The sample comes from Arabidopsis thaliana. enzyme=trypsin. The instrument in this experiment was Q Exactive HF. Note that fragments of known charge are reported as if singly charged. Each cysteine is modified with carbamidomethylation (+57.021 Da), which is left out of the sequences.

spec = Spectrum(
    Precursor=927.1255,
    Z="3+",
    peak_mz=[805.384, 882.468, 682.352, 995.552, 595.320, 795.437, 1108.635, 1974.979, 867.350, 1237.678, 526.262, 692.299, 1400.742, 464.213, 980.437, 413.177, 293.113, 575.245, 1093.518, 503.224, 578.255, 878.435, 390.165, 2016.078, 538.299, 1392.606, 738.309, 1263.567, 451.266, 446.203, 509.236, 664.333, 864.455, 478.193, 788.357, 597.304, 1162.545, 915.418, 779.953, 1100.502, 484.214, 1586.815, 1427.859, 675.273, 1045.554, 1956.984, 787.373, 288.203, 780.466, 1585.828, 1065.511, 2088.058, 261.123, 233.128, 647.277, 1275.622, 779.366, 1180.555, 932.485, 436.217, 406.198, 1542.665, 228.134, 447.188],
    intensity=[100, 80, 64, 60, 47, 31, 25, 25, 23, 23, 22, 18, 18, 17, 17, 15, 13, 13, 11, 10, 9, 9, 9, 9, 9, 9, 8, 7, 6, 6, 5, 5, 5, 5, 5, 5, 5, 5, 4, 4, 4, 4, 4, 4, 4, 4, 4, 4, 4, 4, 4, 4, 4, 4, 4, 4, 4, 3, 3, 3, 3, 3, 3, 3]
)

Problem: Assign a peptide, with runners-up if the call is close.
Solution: [Gln->pyro-Glu]-QPAPSGGNLPYEGQYEILSLSGSYIR
Certainty: 0.99

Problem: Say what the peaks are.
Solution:
805.384	b9
882.468	y8
682.352	y6
995.552	y9
595.320	y5
795.437	y7
1108.635	y10
1974.979	y17
1237.678	y11
526.262	PSGGNL internal
692.299	b8
1400.742	y12
464.213	b5
413.177	PSGGN internal
293.113	YE internal
575.245	PYEGQ internal
503.224	b6-H2O
578.255	b7
390.165	PYE internal
538.299	y4
738.309	PYEGQY internal
451.266	y3
446.203	b5-H2O
864.455	y8-H2O
478.193	YEGQ internal
788.357	b9-NH3
675.273	b8-NH3
1956.984	y17-H2O
787.373	b9-H2O
288.203	y2
1585.828	y14
2088.058	y18
261.123	PY internal
233.128	PY-CO internal
436.217	a5
406.198	YEI internal
228.134	NL internal
447.188	b5-NH3